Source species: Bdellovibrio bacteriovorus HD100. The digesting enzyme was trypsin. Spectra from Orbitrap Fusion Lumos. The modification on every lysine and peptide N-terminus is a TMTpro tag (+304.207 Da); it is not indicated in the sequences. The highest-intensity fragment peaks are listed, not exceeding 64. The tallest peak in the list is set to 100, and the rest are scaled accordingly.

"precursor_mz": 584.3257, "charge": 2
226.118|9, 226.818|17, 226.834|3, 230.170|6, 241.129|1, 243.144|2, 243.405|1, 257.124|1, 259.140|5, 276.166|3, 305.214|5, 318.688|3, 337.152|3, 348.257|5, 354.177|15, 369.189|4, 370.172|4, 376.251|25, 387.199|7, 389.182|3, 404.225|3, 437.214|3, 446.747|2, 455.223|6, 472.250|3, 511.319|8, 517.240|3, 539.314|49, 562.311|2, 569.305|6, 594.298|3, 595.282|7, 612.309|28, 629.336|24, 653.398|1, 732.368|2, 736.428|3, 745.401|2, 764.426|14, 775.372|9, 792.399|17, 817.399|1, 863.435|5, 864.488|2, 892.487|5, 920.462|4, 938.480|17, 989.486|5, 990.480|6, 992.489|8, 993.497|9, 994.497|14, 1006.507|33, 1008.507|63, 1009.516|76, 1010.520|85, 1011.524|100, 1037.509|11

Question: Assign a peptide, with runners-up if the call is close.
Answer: AYPQQTR, 0.90

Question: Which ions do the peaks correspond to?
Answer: y2-NH3 = 259.140; y2 = 276.166; tag ion = 305.214; a1 = 348.257; int PQQ = 354.177; b1 = 376.251; y3-NH3 = 387.199; int YPQ = 389.182; y3 = 404.225; int PQQT = 455.223; a2 = 511.319; int YPQQ = 517.240; b2 = 539.314; y5-NH3 = 612.309; y5 = 629.336; a4 = 736.428; b4 = 764.426; y6-NH3 = 775.372; y6 = 792.399; a5 = 864.488; b5 = 892.487

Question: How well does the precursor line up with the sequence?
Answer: m/z calculated: 584.3257. Resulting error: 0.0 ppm.

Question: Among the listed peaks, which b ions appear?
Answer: b1, b2, b4 and b5.

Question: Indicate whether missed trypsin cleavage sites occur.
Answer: Count: 0.